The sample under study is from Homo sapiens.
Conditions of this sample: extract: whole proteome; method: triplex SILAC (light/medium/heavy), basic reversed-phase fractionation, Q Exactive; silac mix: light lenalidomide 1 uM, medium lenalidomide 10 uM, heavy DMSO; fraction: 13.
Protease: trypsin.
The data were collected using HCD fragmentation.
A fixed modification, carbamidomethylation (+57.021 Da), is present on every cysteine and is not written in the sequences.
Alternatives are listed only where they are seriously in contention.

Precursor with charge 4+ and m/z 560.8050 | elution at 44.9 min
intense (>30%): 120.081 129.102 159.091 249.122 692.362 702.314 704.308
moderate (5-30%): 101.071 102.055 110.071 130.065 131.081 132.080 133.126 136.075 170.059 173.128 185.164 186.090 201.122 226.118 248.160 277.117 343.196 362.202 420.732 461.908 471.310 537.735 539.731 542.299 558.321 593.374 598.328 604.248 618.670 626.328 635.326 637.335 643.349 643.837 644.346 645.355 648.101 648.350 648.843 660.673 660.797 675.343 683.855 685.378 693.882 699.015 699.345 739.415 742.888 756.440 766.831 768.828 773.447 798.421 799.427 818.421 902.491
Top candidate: WSIKQITPQQQEKSPVNTK (0.99)
Modified residues: none
Monoisotopic mass: 2239.1961 Da
Share of listed intensity explained: 41%
From protein: DNA-dependent protein kinase catalytic subunit (PRKDC, P78527)
Position in protein: 1039-1057
Peak identities: 101.071 immonium Q, 102.055 immonium E, 129.102 y1-H2O, 159.091 immonium W, 248.160 y2, 343.196 internal QIT, 362.202 y3, 420.732 b7-NH3^2, 461.908 y12^3, 558.321 y5, 618.670 y16^3, 626.328 b5-NH3, 635.326 y11-NH3^2, 643.349 b5, 643.837 y11^2, 645.355 y6, 683.855 y12-NH3^2, 685.378 y18^3, 692.362 y12^2, 739.415 b6-NH3, 742.888 y13^2, 756.440 b6, 773.447 y7, 798.421 b13^2, 799.427 y14^2, 902.491 y8